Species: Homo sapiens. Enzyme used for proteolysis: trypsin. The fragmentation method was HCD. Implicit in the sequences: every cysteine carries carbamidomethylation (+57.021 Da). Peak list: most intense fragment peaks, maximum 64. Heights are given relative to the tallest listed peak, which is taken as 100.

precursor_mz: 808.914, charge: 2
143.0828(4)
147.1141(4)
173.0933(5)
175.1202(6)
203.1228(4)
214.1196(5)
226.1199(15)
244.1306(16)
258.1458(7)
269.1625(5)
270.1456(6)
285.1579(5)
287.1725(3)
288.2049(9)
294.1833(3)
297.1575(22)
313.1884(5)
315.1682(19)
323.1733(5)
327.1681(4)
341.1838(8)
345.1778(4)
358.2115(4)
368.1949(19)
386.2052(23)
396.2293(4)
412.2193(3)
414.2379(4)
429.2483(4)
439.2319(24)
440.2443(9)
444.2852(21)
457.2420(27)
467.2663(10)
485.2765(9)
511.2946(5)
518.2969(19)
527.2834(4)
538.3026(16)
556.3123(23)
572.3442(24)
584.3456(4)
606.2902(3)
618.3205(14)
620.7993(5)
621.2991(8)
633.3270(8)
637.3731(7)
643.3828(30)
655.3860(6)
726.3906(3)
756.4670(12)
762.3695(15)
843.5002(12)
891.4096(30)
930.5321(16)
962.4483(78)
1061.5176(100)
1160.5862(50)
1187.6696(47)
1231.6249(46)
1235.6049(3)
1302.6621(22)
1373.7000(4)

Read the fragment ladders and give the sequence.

Since the precursor at m/z 808.914 has charge 2+, its neutral mass is 1615.813 Da.

From a start of water plus a proton (19.018), the y ions read from the C-terminal end:
y1 175.1202: +156.1024 = R
y2 288.2049: +113.0847 = L/I
y4 518.2969: +230.0920 = tentatively E + T, or M + V, order unknown
y5 633.3270: +115.0301 = D
y6 762.3695: +129.0425 = E
y7 891.4096: +129.0401 = E
y8 962.4483: +71.0387 = A
y9 1061.5176: +99.0693 = V
y10 1160.5862: +99.0686 = V
y11 1231.6249: +71.0387 = A
y12 1302.6621: +71.0372 = A
y13 1373.7000: +71.0379 = A
Step from the final y ion to the whole peptide (MH+): 243.12 = tentatively D + K, or G + W, or R + S, order unknown

b ladder, starting at 1.007 for a proton, read from the N-terminus:
b2 143.0828: +142.0755 = maybe A + A
b3 244.1306: +101.0478 = T
b4 315.1682: +71.0376 = A
b5 386.2052: +71.0370 = A
b6 457.2420: +71.0368 = A
b7 556.3123: +99.0703 = V
b8 655.3860: +99.0737 = V

These singly charged ions give only part of the sequence: {142.0755}TAAAVVAEED{230.0920}LR. L is written for L/I.

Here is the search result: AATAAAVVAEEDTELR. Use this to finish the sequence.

142.0755: AA, 142.074 by calculation
230.0920: TE, 230.090 by calculation
Its calculated mass is 1615.805 Da, and the precursor gives 1615.813.

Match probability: 0.99
Peak assignments: b2 (143.0828), internal AT (173.0933), y1 (175.1202), internal AAA (214.1196), b3-H2O (226.1199), b3 (244.1306), a4 (287.1725), y2 (288.2049), b4-H2O (297.1575), internal AAAV (313.1884), b4 (315.1682), a5 (358.2115), b5-H2O (368.1949), b5 (386.2052), a6 (429.2483), b6-H2O (439.2319), b6 (457.2420), y4 (518.2969), b7-H2O (538.3026), b7 (556.3123), y5 (633.3270), b8-H2O (637.3731), b8 (655.3860), y6 (762.3695), y7 (891.4096), y8 (962.4483), y9 (1061.5176), y10 (1160.5862), y11 (1231.6249), y12 (1302.6621), y13 (1373.7000)